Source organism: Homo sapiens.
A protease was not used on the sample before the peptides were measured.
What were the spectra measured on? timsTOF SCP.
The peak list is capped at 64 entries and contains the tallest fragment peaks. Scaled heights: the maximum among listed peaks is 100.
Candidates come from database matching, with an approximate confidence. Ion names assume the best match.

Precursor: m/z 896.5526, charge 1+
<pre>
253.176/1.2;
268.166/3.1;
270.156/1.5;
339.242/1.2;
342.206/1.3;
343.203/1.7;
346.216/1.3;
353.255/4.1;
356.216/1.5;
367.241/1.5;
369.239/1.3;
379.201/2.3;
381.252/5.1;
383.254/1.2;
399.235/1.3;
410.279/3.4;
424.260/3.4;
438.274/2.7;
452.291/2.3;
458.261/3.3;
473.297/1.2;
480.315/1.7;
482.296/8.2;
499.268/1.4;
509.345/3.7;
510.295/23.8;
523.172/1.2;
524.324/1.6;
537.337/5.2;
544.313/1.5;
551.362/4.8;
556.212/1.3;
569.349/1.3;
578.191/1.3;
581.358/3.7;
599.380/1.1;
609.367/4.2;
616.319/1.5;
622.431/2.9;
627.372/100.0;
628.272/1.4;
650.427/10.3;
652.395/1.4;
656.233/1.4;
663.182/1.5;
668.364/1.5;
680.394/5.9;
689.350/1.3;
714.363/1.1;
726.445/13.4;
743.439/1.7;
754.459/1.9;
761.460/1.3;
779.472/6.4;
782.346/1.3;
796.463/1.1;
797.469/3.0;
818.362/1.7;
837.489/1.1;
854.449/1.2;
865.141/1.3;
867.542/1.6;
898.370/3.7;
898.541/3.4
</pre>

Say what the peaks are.
ion	m/z
y4	473.297
y6 +PG	627.372
y7 +V	726.445
b4	367.241
b5 +G	424.260
b6 +L	537.337
b7 +L	650.427
b8 +E	779.472
y3-H2O	342.206
y6-H2O	609.367
b8-H2O	761.460
a4	339.242
a6	509.345
a7	622.431
internal-PGL	268.166
internal-LLE	356.216
internal-PGLL	381.252
internal-PGLLE	510.295

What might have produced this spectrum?
AVVPGLLEV [99%]

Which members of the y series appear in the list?
y4, y6 and y7.

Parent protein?
Neurobeachin-like protein 2 (NBEAL2, Q6ZNJ1), residues 1933 to 1941.